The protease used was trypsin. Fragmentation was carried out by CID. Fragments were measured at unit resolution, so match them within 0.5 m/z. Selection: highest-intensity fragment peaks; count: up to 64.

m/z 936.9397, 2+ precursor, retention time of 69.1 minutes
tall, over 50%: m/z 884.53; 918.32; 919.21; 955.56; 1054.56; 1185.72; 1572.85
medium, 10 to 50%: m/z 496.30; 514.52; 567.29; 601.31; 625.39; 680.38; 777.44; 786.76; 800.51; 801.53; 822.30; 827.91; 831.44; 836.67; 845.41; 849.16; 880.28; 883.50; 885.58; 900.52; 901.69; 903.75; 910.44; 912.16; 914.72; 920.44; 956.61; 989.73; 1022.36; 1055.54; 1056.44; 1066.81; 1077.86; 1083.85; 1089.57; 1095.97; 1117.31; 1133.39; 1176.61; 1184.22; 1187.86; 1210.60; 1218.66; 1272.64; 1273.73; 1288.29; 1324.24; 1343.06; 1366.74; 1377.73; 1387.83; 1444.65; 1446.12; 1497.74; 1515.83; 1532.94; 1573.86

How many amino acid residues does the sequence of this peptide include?
It has 19 residues.

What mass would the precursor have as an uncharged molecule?
By the relation M = (m/z − 1.00728) × 2, M is 1871.865 Da.

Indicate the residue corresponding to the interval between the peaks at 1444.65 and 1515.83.
The gap amounts to 71.18; the matching residue is alanine (A) at residue mass 71.04.

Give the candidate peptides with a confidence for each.
NSVGAGDSMVAGFIAGYEK (very strong, 99%)

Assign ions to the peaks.
y4 = 496.30, y5 = 567.29, y6 = 680.38, y8 = 884.53, y9 = 955.56, y10 = 1054.56, y11 = 1185.72, y12 = 1272.64, y13 = 1387.83, y14 = 1444.65, y15 = 1515.83, y16 = 1572.85, y17^2 = 836.67, y18^2 = 880.28, b7 = 601.31, b10 = 918.32, b11 = 989.73, b15 = 1377.73, y15-H2O = 1497.74, b10-H2O = 900.52, b13-NH3 = 1176.61, y8+i = 885.58, y9+i = 956.61, y10+i = 1055.54, y16+i = 1573.86

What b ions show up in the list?
b7, b10, b11 and b15.

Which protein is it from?
Tagatose-6-phosphate kinase (SAMN02745229_00587, A0A1M5TPG2, Butyrivibrio fibrisolvens), residues 246 to 264.

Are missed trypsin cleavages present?
Missed sites: 0.